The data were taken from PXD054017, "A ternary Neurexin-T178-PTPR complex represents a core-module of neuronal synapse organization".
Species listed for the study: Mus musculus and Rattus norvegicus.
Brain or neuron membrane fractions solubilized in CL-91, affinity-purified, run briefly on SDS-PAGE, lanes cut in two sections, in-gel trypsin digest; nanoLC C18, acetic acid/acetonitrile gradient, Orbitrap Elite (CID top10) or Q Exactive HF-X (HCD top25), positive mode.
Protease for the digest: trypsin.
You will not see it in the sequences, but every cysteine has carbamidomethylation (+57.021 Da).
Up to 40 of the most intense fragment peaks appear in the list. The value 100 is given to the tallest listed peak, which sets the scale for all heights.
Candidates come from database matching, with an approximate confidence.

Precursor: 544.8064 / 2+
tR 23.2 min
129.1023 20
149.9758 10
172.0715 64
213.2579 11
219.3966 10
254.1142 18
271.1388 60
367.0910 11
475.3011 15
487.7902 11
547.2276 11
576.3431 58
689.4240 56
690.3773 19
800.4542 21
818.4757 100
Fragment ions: 475.30 = y4, 576.34 = y5, 689.42 = y6, 818.48 = y7, 487.79 = y9++, 172.07 = b2, 271.14 = b3, 129.10 = y1-H2O, 800.45 = y7-H2O, 254.11 = b3-NH3
Potential peptides:
1. NGVELTATRK [99%]
Calculated mass: 1087.5986 Da | Error: -0.3 ppm | Bond coverage: 6 of 9 | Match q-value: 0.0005 | Neutral mass: 1087.598 Da